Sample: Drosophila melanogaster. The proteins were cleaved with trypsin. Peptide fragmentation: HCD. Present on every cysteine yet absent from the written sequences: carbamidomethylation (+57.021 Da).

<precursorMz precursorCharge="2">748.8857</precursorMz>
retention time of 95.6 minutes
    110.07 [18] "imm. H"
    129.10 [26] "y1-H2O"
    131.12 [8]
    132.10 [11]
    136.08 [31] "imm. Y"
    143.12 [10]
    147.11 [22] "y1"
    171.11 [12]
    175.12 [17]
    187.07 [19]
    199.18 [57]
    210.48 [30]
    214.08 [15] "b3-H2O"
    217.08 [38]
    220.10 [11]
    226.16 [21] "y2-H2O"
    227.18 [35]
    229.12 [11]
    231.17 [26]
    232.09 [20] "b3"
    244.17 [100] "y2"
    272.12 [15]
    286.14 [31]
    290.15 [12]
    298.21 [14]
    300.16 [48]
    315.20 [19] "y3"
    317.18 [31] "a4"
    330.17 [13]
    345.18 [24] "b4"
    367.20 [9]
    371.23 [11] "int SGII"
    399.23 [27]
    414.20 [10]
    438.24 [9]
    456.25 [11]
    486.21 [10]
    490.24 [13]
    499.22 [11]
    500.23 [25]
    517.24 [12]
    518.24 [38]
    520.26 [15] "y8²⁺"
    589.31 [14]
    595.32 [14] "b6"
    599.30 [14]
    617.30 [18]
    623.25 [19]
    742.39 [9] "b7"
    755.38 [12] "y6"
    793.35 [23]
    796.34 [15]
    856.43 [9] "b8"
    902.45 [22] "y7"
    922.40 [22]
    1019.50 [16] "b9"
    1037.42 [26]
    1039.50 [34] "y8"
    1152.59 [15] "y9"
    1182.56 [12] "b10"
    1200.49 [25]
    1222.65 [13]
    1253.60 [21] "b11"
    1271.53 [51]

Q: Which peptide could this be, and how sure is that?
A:
1) SSGIIHFNYYAPK	0.99

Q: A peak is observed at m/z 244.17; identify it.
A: m/z 244.17 is y2: the last 2 residues (PK), charge 1+.